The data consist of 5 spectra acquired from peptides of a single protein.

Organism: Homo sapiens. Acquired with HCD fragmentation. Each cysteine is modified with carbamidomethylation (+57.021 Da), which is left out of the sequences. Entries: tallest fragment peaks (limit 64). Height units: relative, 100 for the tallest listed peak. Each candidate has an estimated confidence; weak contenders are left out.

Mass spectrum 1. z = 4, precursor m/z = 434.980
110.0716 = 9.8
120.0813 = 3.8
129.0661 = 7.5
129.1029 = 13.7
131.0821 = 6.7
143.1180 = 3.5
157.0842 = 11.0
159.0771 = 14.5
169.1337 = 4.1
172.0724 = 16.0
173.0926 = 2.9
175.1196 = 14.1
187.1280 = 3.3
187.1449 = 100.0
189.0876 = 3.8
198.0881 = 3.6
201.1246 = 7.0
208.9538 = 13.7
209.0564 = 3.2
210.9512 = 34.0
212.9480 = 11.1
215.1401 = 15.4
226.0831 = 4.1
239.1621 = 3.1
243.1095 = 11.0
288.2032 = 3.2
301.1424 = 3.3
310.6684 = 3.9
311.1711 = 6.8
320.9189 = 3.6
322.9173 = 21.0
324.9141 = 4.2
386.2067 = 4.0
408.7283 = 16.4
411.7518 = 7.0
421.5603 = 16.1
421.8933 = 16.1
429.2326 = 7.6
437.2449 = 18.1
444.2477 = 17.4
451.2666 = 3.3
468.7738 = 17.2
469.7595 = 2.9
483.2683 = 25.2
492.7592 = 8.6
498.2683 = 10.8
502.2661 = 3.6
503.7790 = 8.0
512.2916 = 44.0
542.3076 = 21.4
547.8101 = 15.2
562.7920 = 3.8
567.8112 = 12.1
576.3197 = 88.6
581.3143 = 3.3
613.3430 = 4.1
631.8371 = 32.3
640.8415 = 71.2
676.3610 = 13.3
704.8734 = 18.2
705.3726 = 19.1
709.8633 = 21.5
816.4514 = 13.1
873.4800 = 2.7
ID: TLNGAEGASNSKLYRR 90%
Fragment matches:
mz,ion
129.07,internal GA
131.08,internal AS-CO
159.08,internal AS
172.07,internal NG
175.12,y1
187.14,a2
215.14,b2
243.11,internal NGA
311.17,b3-H2O
386.21,b4
411.75,y6++
468.77,y7++
503.78,y8-NH3++
512.29,y8++
547.81,y9++
567.81,y10-NH3++
576.32,y10++
631.84,y11-H2O++
640.84,y11++
676.36,y12++
704.87,y13++
705.37,y13++ M+1

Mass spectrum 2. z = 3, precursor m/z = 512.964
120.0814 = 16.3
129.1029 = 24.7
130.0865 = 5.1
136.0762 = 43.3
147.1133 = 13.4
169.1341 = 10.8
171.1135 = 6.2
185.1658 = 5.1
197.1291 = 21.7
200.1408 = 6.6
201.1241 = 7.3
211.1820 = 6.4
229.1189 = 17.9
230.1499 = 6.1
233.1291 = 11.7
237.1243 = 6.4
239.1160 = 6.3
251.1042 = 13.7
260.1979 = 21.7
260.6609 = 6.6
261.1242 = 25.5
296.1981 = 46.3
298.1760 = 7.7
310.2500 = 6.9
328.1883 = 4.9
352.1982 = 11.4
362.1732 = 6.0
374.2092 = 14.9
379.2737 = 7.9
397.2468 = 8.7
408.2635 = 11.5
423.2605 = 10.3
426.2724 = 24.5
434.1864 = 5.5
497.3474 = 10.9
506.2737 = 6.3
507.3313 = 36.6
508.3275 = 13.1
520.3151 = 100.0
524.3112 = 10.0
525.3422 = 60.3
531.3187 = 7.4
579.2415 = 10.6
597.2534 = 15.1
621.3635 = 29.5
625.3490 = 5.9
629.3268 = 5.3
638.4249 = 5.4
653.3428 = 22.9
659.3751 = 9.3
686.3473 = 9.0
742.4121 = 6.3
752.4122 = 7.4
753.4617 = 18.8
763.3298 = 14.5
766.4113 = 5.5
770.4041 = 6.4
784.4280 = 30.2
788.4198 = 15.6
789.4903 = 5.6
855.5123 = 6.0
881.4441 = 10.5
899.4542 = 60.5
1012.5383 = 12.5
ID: KTPVVIDYTPYLK 99%
Fragment matches:
mz,ion
129.10,y1-H2O
130.09,y1-NH3
136.08,immonium Y
147.11,y1
169.13,internal PV-CO
197.13,internal PV
201.12,internal ID-CO
229.12,internal ID
230.15,b2
233.13,internal PY-CO
260.20,y2
260.66,y4++
261.12,internal PY
296.20,internal PVV
298.18,internal TPV
328.19,internal VID
362.17,internal YTP
374.21,internal PYL
397.25,internal TPVV
408.26,b4-H2O
423.26,y3
426.27,b4
497.35,a5
507.33,b5-H2O
520.32,y4
524.31,internal PVVID
525.34,b5
621.36,y5
638.42,b6
766.41,y6-H2O
784.43,y6
881.44,y7-H2O
899.45,y7
1012.54,y8

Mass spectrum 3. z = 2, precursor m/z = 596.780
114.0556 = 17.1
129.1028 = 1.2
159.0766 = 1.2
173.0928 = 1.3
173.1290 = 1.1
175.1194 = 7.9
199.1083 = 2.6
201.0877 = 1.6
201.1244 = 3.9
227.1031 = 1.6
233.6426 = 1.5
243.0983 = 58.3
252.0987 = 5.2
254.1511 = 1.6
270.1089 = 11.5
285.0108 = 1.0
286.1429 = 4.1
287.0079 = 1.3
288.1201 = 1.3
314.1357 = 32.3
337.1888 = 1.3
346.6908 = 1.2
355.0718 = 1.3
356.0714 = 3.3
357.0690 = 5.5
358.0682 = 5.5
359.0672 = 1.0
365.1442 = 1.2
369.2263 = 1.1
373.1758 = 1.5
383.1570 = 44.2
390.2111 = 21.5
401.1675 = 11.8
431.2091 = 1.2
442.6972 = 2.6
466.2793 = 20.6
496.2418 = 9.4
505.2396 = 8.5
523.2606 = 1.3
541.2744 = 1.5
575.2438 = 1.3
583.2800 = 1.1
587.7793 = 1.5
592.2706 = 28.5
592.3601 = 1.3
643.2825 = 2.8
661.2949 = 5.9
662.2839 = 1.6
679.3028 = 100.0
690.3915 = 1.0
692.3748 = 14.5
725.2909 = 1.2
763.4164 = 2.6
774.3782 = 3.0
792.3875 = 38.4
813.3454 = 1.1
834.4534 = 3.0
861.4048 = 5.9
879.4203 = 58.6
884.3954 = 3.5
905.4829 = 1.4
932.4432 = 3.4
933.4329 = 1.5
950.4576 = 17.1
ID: [Acetyl]-AEASLSSDSQR 99%
Fragment matches:
mz,ion
114.06,b1
159.08,internal AS
173.09,internal EA-CO
173.13,internal SL-CO
175.12,y1
201.09,internal EA
201.12,internal SL
243.10,b2
270.11,internal EAS-H2O
286.14,a3
288.12,internal EAS
314.14,b3
373.18,a4
383.16,b4-H2O
390.21,y3
401.17,b4
431.21,y8-H2O++
496.24,b5-H2O
505.24,y4
575.24,y5-NH3
583.28,b6-H2O
592.27,y5
661.29,y6-H2O
679.30,y6
774.38,y7-H2O
792.39,y7
861.40,y8-H2O
879.42,y8
932.44,y9-H2O
933.43,y9-NH3
950.46,y9

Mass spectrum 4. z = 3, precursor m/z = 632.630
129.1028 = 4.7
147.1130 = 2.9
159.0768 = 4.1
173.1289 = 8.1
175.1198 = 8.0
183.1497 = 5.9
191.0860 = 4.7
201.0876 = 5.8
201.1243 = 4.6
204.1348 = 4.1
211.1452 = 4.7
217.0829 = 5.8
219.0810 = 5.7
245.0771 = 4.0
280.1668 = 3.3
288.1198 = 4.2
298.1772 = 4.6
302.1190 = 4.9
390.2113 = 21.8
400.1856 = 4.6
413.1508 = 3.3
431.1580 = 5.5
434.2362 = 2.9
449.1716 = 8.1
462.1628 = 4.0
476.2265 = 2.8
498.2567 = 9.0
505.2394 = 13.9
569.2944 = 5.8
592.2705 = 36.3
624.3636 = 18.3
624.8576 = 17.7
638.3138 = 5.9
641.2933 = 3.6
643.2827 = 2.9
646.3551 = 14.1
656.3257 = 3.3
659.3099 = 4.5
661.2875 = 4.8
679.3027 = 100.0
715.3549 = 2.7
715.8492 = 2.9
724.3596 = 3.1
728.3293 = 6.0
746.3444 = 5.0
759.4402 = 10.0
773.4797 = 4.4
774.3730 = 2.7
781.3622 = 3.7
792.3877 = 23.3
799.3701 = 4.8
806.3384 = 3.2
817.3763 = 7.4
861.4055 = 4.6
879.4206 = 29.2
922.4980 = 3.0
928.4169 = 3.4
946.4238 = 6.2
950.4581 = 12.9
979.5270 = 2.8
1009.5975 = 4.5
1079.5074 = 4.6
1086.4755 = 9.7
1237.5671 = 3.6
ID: MSTEPLSAEASLSSDSQR 99%
Fragment matches:
mz,ion
159.08,internal SA
173.13,internal LS-CO
175.12,y1
183.15,internal PL-CO
191.09,a2
201.09,internal AE
201.12,internal LS
211.15,internal PL
219.08,b2
280.17,internal PLS-H2O
288.12,internal SAE
298.18,internal PLS
302.12,b3-H2O
390.21,y3
431.16,b4-H2O
449.17,b4
498.26,internal PLSAE
505.24,y4
569.29,internal PLSAEA
592.27,y5
641.29,b6-H2O
659.31,b6
661.29,y6-H2O
679.30,y6
715.35,y14-H2O++
715.85,y14-NH3++
724.36,y14++
728.33,b7-H2O
746.34,b7
774.37,y7-H2O
792.39,y7
799.37,b8-H2O
817.38,b8
861.41,y8-H2O
879.42,y8
928.42,b9-H2O
946.42,b9
950.46,y9
1079.51,y10
1086.48,b11-H2O
1237.57,y12

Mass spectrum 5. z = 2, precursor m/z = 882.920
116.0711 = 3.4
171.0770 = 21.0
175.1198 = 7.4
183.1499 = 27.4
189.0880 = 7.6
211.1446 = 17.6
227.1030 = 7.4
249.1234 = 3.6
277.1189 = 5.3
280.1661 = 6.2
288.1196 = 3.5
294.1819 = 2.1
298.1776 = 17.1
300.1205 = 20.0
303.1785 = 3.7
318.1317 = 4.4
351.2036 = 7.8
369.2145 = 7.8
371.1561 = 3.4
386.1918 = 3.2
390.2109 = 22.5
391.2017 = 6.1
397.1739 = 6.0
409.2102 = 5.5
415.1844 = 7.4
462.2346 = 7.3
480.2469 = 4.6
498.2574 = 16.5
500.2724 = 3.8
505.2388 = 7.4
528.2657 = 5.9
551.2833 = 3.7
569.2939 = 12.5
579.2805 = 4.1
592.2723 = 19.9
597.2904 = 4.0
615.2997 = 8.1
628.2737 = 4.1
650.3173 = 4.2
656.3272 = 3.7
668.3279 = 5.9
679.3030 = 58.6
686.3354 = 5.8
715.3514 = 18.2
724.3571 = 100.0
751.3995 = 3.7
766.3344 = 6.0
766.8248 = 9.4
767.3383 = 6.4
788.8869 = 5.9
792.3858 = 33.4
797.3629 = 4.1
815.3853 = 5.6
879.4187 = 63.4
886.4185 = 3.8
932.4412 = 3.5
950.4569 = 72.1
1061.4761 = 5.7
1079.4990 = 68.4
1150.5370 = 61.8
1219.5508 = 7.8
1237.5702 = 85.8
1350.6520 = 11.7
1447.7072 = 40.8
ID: STEPLSAEASLSSDSQR 99%
Fragment matches:
mz,ion
171.08,b2-H2O
175.12,y1
183.15,internal PL-CO
189.09,b2
211.14,internal PL
227.10,internal EP
280.17,internal PLS-H2O
288.12,internal SAE
298.18,internal PLS
300.12,b3-H2O
303.18,y2
318.13,b3
369.21,internal PLSA
390.21,y3
397.17,b4-H2O
415.18,b4
498.26,internal PLSAE
500.27,a5
505.24,y4
528.27,b5
569.29,internal PLSAEA
592.27,y5
597.29,b6-H2O
615.30,b6
668.33,b7-H2O
679.30,y6
686.34,b7
715.35,y14-H2O++
724.36,y14++
792.39,y7
797.36,b8-H2O
815.39,b8
879.42,y8
886.42,b9
932.44,y9-H2O
950.46,y9
1079.50,y10
1150.54,y11
1219.55,y12-H2O
1237.57,y12
1350.65,y13
1447.71,y14

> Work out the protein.
RUN domain-containing protein 3A (RUNDC3A, Q59EK9).

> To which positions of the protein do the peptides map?
KTPVVIDYTPYLK (194-206), TLNGAEGASNSKLYRR (349-364), MSTEPLSAEASLSSDSQR (368-385), STEPLSAEASLSSDSQR (369-385), AEASLSSDSQR (375-385).

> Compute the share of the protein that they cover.
Residue count: 47 covered of 446 total (11%).